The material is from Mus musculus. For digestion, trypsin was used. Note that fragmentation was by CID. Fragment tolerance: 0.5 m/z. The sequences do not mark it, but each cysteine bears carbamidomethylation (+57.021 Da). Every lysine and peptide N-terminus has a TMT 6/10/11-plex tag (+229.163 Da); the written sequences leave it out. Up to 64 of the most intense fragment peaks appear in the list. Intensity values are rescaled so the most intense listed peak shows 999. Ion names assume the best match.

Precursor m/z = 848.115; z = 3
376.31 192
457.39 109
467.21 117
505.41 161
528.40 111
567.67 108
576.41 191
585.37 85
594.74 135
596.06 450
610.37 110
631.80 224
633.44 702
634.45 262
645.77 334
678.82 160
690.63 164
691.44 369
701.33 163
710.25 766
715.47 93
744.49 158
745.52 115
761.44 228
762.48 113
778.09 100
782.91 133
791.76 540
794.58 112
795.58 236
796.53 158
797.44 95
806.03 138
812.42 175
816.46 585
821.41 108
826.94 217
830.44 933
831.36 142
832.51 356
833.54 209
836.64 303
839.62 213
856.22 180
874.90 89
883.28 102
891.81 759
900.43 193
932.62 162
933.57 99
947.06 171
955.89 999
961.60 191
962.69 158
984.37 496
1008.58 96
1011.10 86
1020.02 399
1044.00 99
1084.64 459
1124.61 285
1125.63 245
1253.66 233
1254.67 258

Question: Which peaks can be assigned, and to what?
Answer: 376.31 -> y1; 505.41 -> y2; 576.41 -> y3; 633.44 -> y4; 761.44 -> y5; 832.51 -> y6; 961.60 -> y7; 1124.61 -> y8; 1253.66 -> y9; 806.03 -> y13(2+); 457.39 -> b2; 528.40 -> b3; 585.37 -> b4; 795.58 -> b6; 932.62 -> b7; 596.06 -> b10(2+); 645.77 -> b11(2+); 710.25 -> b12(2+); 791.76 -> b13(2+); 856.22 -> b14(2+); 891.81 -> b15(2+); 955.89 -> b16(2+); 984.37 -> b17(2+); 744.49 -> y5-17; 634.45 -> y4+i; 796.53 -> b6+i; 833.54 -> y6+i; 933.57 -> b7+i; 1125.63 -> y8+i

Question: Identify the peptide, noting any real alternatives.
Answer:
#1 QVAGPLHSNGVEYEAQGAEK: 99%

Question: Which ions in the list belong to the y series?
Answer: y1, y2, y3, y4, y5, y6, y7, y8, y9 and y13.

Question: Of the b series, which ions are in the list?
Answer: b2, b3, b4, b6, b7, b10, b11, b12, b13, b14, b15, b16 and b17.